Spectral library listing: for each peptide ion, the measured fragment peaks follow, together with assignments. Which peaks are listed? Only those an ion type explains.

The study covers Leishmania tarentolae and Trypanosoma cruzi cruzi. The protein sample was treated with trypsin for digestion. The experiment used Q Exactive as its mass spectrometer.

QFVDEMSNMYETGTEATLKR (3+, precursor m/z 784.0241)
picco 175.12 int. 44 <y1>
picco 202.08 int. 16 <SN internal>
picco 215.10 int. 16 <VD internal>
picco 217.08 int. 13 <DE-CO internal>
picco 245.08 int. 28 <DE internal>
picco 248.14 int. 48 <a2>
picco 258.12 int. 13 <b2-H2O>
picco 303.21 int. 17 <y2>
picco 333.12 int. 16 <MSN internal>
picco 344.14 int. 18 <VDE internal>
picco 358.18 int. 20 <b3-NH3>
picco 473.20 int. 16 <b4-NH3>
picco 488.77 int. 18 <y9++>
picco 588.38 int. 35 <y5>
picco 717.42 int. 31 <y6>
picco 818.47 int. 16 <y7>
picco 866.41 int. 20 <y15++>
picco 875.50 int. 84 <y8>
picco 933.38 int. 39 <b8-H2O>
picco 976.54 int. 100 <y9>
picco 988.43 int. 18 <y17++>
picco 1064.41 int. 32 <b9-H2O>
picco 1105.58 int. 85 <y10>
picco 1268.64 int. 56 <y11>
Estimated confidence: fairly high, 90%